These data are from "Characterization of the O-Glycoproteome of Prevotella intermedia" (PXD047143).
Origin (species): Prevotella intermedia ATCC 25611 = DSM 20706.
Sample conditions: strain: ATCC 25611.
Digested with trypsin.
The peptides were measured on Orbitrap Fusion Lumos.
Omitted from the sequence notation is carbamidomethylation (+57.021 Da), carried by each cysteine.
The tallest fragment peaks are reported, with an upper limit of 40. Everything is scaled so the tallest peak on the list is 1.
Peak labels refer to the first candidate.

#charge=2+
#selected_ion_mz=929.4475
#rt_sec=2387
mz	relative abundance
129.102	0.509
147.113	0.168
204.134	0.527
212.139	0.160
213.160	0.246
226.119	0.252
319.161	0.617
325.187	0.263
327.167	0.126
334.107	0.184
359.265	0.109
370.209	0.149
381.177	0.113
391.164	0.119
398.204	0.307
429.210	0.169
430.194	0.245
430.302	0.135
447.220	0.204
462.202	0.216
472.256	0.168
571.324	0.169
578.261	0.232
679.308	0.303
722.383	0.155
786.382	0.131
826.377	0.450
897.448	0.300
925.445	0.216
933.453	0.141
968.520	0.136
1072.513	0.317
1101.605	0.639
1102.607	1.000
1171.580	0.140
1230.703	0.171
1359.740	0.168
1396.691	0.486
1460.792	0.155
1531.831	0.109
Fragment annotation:
ion	m/z
y1	147.113
y2	204.134
y3	319.161
y4	447.220
y5	578.261
y6	679.308
y7	826.377
y8	925.445
y9	1072.513
y10	1171.580
y12	1396.691
b3	391.164
b4	462.202
b7	786.382
b8	933.453
y1-H2O	129.102
y4-H2O	429.210
y4-NH3	430.194
b2-CH4SO	212.139
b3-CH4SO	327.167
b4-CH4SO	398.204
b7-CH4SO	722.383
b9-CH4SO	968.520
precursor-CH4SO++	897.448
PQ internal	226.119
PQV internal	325.187
M(ox)DA internal	334.107
PQVF internal	472.256
PQVFV internal	571.324
Proposed sequence: KM(ox)DAPQVFVFTMQN(deam)GK (99%)
Modifications: oxidation on M2 and deamidation on N14; Formula: C82H128N20O25S2; Precursor error: +0.2 ppm; Bond coverage: 12 of 15; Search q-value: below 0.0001; Precursor neutral mass: 1856.880 Da; Residues whose order the peaks leave open: K1-D3, P5-Q6